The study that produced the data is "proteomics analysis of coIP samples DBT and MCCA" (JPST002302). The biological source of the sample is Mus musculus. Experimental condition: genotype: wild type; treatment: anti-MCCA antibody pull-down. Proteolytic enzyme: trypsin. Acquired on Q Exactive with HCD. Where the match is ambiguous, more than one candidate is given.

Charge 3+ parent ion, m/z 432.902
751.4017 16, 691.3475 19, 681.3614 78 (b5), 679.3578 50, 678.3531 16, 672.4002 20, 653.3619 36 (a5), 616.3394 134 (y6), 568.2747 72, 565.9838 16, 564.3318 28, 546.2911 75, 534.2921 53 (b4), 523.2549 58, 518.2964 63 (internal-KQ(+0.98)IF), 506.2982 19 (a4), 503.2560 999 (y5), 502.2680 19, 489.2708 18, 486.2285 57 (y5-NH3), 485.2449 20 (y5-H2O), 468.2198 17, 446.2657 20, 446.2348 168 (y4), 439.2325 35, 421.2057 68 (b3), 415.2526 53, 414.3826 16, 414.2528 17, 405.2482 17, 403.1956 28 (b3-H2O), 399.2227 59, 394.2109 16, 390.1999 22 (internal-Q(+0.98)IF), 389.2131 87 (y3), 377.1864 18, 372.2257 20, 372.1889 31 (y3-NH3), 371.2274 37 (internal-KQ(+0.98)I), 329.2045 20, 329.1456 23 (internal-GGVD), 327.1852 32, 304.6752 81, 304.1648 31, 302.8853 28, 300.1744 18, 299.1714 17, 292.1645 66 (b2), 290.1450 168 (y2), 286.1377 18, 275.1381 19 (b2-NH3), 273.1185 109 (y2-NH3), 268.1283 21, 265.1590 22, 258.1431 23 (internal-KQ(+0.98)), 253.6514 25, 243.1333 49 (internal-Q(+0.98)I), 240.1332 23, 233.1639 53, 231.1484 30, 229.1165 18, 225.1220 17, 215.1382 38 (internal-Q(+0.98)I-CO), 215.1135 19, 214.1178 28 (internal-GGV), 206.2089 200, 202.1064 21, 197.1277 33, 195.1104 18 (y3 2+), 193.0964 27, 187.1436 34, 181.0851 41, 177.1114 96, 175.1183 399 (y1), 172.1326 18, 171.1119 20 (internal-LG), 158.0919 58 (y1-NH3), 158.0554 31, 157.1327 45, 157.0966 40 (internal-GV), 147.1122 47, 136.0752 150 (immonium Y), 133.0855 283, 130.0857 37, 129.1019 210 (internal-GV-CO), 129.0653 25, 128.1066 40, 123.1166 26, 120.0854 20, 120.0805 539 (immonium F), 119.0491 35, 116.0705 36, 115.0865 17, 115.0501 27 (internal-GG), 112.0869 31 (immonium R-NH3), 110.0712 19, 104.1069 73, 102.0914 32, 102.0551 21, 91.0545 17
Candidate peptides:
* YKQ(+0.98)IFLGGVDR, 98%
Modified residues: deamidation on Q3
Monoisotopic mass: 1295.6874 Da
Share of listed intensity explained: 62%
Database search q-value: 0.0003
From protein: ADP/ATP translocase 1 (Slc25a4, P48962)
Protein positions: 95-105
Protein's organism: Mus musculus